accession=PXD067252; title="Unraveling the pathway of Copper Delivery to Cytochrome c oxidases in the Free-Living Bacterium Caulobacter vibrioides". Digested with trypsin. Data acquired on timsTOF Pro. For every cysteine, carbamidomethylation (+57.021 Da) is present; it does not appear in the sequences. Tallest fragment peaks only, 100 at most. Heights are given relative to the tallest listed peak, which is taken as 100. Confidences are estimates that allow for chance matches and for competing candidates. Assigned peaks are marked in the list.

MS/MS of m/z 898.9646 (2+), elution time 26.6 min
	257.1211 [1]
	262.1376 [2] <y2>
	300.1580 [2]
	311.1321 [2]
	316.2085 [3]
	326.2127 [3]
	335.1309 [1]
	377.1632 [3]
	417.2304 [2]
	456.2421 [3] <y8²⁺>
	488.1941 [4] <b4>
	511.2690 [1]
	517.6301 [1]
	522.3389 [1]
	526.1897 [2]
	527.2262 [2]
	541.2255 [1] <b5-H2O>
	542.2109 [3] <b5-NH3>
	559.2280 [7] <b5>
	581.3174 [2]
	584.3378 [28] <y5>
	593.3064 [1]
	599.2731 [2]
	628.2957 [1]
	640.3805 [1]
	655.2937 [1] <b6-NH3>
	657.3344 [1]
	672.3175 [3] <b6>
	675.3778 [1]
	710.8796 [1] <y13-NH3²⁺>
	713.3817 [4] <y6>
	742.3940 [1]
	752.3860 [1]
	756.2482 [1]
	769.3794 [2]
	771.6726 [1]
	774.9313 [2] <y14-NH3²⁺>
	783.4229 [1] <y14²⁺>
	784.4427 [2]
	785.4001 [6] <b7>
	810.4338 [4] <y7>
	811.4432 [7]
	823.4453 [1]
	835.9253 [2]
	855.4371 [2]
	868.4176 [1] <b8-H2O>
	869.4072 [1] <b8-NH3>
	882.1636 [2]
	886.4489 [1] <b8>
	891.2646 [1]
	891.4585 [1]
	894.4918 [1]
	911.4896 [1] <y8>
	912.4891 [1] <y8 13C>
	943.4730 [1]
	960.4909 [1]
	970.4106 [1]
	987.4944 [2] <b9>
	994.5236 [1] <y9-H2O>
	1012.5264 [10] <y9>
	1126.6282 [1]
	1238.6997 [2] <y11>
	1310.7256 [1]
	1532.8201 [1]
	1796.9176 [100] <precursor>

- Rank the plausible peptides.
  - ACQQALLTTPEPPKDK | 0.99

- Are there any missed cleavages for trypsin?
  Cleavage was missed after K14, for a total of 1.

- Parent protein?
  Stalk cross-band protein StpD (stpD, A0A0H3C9Z9), residues 239 to 254.

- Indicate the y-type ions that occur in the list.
  y2, y5, y6, y7, y8, y9, y11 and y14.